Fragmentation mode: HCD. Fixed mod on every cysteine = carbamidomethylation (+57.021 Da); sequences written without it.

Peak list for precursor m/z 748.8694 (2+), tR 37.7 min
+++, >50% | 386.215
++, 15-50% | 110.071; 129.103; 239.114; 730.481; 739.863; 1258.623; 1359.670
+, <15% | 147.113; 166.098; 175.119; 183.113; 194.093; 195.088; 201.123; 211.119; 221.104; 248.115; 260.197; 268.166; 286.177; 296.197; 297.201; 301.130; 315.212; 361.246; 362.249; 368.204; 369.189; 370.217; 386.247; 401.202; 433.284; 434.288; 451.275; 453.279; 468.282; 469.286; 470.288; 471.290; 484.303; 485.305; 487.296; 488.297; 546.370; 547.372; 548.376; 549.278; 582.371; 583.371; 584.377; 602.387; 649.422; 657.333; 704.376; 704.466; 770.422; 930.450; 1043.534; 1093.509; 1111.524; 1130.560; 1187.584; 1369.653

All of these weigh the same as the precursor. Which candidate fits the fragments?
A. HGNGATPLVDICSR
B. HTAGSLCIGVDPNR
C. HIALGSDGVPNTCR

The answer is B. Matched b and y ions by option: 3 for A, 12 for B and 2 for C.

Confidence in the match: 99%
What each peak is: y(1) (175.119); y(3) (386.215); y(6) (657.333); y(7) (770.422); y(8) (930.450); y(9) (1043.534); y(10) (1130.560); y(11) (1187.584); y(12) (1258.623); y(13) (1359.670); b(2) (239.114); b(11) (1111.524); y(3)-H2O (368.204); y(3)-NH3 (369.189); b(2)-H2O (221.104); b(6)-H2O (549.278); b(11)-H2O (1093.509); a(2) (211.119); precursor-H2O²⁺ (739.863); internal SL-H2O (183.113); internal SL (201.123); immonium H (110.071)